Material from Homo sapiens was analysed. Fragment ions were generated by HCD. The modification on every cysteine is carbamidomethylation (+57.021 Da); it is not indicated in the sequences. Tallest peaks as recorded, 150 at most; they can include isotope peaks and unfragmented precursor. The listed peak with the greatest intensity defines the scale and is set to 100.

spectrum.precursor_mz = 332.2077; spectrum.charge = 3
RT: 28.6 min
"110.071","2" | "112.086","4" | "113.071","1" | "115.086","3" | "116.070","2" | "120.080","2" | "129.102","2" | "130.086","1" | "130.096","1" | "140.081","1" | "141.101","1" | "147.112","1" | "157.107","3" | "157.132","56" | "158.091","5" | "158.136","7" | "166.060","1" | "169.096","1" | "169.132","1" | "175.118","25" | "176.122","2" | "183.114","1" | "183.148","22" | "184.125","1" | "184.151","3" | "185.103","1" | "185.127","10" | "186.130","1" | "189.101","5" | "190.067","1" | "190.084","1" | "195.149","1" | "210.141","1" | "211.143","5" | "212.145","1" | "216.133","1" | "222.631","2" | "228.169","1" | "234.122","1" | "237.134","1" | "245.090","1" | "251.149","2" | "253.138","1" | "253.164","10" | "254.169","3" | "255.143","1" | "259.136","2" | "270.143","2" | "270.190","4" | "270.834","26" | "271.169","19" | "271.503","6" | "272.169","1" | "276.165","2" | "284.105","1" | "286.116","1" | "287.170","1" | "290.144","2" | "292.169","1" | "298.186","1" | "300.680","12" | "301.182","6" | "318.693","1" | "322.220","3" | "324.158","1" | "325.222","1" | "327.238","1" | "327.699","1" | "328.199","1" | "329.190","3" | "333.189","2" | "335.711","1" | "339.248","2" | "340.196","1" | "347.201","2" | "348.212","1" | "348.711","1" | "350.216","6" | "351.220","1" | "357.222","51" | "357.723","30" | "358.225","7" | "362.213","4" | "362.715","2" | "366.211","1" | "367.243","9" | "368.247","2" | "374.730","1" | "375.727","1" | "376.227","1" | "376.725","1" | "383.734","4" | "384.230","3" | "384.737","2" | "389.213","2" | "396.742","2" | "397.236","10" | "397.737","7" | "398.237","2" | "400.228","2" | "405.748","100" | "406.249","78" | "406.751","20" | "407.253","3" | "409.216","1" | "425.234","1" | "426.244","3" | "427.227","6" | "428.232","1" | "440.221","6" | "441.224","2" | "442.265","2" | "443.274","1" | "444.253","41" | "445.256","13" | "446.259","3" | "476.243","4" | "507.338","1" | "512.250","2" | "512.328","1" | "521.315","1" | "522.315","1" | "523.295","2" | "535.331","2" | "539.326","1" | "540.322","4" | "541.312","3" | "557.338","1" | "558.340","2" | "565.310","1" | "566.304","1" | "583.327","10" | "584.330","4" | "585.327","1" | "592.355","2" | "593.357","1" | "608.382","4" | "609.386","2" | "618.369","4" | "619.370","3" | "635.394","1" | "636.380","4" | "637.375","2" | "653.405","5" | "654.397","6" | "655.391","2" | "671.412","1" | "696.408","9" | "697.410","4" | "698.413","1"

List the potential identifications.
1. ALPIRPATR	0.99

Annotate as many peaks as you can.
- 405.748: y7++
- 406.249: y7++ isotope
- 157.132: a2
- 357.222: y6++
- 444.253: y4
- 357.723: y6++ isotope
- 270.834: y7+++
- 175.118: y1
- 183.148: internal LP-CO
- 406.751: y7++ 2nd isotope
- 271.169: y7+++ isotope
- 445.256: y4 isotope
- 300.680: y5++
- 397.236: y7-NH3++
- 185.127: b2
- 583.327: y5-NH3
- 367.243: internal PIR
- 696.408: y6-NH3
- 158.136: a2 isotope
- 358.225: y6++ 2nd isotope
- 397.737: y7-NH3++ isotope
- 271.503: y7+++ 2nd isotope
- 427.227: y4-NH3
- 301.182: y5++ isotope
- 211.143: internal LP
- 158.091: y1-NH3
- 112.086: immonium R-NH3
- 697.410: y6-NH3 isotope
- 584.330: y5-NH3 isotope
- 636.380: internal PIRPAT
- 270.190: internal IR
- 184.151: internal LP-CO isotope
- 426.244: y4-H2O
- 157.107: y1-H2O
- 329.190: y3-H2O
- 407.253: y7++ 3rd isotope
- 446.259: y4 2nd isotope
- 368.247: internal PIR isotope
- 222.631: y4++
- 396.742: y7-H2O++
- 176.122: y1 isotope
- 398.237: y7-NH3++ 2nd isotope
- 347.201: y3
- 276.165: y2
- 259.136: y2-NH3
- 535.331: internal PIRPA
- 270.143: internal PAT
- 169.096: internal PA
- 348.212: y6-H2O++
- 428.232: y4-NH3 isotope
- 186.130: b2 isotope
- 348.711: y6-H2O++ isotope
- 292.169: y5-NH3++
- 698.413: y6-NH3 2nd isotope
- 141.101: internal PA-CO
- 212.145: internal LP isotope